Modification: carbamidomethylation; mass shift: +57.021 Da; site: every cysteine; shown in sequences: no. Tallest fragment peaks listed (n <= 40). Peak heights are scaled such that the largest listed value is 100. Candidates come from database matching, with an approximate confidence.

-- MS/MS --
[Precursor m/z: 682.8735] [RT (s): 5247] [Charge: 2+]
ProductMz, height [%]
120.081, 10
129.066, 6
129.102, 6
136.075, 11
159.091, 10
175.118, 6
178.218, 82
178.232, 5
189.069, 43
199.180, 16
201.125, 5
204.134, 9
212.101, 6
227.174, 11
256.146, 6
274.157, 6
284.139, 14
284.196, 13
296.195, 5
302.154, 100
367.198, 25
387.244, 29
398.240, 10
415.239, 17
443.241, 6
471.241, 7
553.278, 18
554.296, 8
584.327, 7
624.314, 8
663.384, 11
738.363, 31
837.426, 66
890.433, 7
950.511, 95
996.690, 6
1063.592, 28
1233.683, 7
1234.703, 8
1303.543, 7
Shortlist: {"MGLIIVNAWYGK": "99%"}
Theoretical neutral mass: 1363.7322 Da; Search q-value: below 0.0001; Protein: DnaJ homolog subfamily C member 11 (DNAJC11, Q9NVH1); Residues: 460-471; Stretches of unproven order: M1-G2, G11-K12
Peak annotations: y1-H2O = 129.102, Imm-Y = 136.075, Imm-W = 159.091, b2 = 189.069, internal-LI-CO = 199.180, y2 = 204.134, internal-LI = 227.174, a3 = 274.157, b3-H2O = 284.139, internal-GLI = 284.196, b3 = 302.154, y3 = 367.198, a4 = 387.244, internal-IVNA = 398.240, b4 = 415.239, y4 = 553.278, y5 = 624.314, y6 = 738.363, y7 = 837.426, y8 = 950.511, y9 = 1063.592

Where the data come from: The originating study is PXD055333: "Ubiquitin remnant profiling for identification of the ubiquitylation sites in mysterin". The analysed material came from Homo sapiens. The sample: strain: HEK293T; material: cells; genotype: mysterin RING finger and RZ finger mutant (H4014N/H4509A) overexpression; extract: K-ε-GG ubiquitin remnant peptide enrichment. The digest was prepared with trypsin. Recorded with HCD fragmentation (instrument: Orbitrap Fusion Lumos).